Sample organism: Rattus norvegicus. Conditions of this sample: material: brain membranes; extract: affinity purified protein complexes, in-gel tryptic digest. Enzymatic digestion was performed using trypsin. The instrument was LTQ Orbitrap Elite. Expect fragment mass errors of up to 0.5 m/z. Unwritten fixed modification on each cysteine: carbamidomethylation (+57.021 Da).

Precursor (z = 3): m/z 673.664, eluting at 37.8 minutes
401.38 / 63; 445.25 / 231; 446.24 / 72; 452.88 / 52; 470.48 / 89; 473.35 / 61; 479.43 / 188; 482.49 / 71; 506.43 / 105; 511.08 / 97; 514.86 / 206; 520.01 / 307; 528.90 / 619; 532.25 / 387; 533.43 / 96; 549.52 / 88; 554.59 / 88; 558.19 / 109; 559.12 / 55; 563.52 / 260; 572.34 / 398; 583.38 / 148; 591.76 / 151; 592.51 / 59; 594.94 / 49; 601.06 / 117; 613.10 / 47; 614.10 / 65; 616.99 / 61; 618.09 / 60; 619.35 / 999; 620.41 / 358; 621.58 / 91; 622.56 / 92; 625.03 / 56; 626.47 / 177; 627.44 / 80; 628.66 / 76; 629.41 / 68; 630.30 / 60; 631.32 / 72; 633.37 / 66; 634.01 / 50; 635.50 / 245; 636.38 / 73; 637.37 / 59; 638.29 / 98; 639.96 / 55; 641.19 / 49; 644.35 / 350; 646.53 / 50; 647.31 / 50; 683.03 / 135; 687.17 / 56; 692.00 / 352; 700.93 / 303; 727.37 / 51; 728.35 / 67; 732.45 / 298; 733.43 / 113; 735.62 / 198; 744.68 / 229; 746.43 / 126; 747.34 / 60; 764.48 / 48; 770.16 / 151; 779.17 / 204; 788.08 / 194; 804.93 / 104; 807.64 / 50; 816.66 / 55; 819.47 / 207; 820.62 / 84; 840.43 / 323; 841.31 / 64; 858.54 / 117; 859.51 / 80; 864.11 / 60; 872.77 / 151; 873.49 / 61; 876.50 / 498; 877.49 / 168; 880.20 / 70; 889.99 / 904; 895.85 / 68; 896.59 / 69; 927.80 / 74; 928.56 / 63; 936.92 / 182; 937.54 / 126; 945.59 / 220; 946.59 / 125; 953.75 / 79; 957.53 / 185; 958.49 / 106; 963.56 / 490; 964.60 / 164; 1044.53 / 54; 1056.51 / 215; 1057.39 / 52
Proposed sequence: FAEHSSSPNVSGSLSSGLQK
Posterior probability: 0.99
PTMs: none; Theoretical neutral mass: 2017.9705 Da; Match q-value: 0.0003; Measured neutral mass: 2017.970 Da
Fragment matches:
mz,ion
619.35,y6
528.90,b10^2
876.50,y9
963.56,y10
572.34,b11^2 or b5
532.25,y5
620.41,y6 isotope
692.00,b14-H2O^2
644.35,b13^2
700.93,b14^2
732.45,y7
445.25,y4
1056.51,b10
819.47,y8
788.08,b16^2
479.43,b9^2
936.92,b19^2 or y19^2
877.49,y9 isotope
964.60,y10 isotope
601.06,b12^2 or y18^3
733.43,y7 isotope
533.43,y5 isotope
820.62,y8 isotope
446.24,y4 isotope
728.35,b7-H2O
1057.39,b10 isotope